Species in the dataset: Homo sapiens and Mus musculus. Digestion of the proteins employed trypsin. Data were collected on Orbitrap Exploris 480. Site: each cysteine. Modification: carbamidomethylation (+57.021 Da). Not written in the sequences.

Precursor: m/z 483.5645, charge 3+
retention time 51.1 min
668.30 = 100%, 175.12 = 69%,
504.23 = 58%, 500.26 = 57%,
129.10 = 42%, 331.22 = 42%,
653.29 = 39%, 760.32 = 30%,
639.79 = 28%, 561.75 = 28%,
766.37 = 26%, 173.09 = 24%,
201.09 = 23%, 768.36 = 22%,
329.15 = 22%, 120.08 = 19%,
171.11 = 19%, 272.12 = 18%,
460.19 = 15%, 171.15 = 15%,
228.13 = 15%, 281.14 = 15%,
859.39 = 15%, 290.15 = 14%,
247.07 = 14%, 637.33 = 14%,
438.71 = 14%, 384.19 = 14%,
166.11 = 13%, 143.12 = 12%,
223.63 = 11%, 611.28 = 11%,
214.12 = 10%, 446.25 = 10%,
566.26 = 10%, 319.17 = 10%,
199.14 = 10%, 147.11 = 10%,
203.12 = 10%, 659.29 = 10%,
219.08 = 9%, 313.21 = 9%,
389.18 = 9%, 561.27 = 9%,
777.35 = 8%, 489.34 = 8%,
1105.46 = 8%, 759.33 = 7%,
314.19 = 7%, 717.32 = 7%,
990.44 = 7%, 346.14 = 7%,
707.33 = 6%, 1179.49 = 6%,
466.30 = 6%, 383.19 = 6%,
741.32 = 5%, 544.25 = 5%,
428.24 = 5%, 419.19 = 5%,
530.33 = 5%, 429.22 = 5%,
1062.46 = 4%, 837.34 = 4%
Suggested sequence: IGGVDMVTDDDRR (near certain, 99%)
PTMs: none
Molecular formula: C57H97N19O23S
Mass error: -0.6 ppm
Intensity explained: 59%
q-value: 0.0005
Measured neutral mass: 1447.672 Da
Specificity: one end was not made by the enzyme
Order not shown by the fragments: T8-D9
Fragment ions: 668.30 = y12++, 175.12 = y1+, 504.23 = y8++, 331.22 = y2+, 760.32 = y6-NH3+, 639.79 = y11++, 561.75 = y9++, 329.15 = internal GGVD, 171.11 = b2+, 272.12 = internal GVD, 228.13 = b3+, 281.14 = y4++, 859.39 = y7-NH3+, 247.07 = internal DM, 438.71 = y7++, 166.11 = y2++, 143.12 = a2+, 223.63 = y3++, 611.28 = y10++, 214.12 = internal GGV, 446.25 = y3+, 219.08 = internal DM-CO, 313.21 = y2-H2O+, 389.18 = y6++, 561.27 = y4+, 777.35 = y6+, 1105.46 = y9-NH3+, 759.33 = y6-H2O+, 314.19 = y2-NH3+, 990.44 = y8-NH3+, 346.14 = internal VDM, 544.25 = y4-NH3+, 428.24 = y3-H2O+, 429.22 = y3-NH3+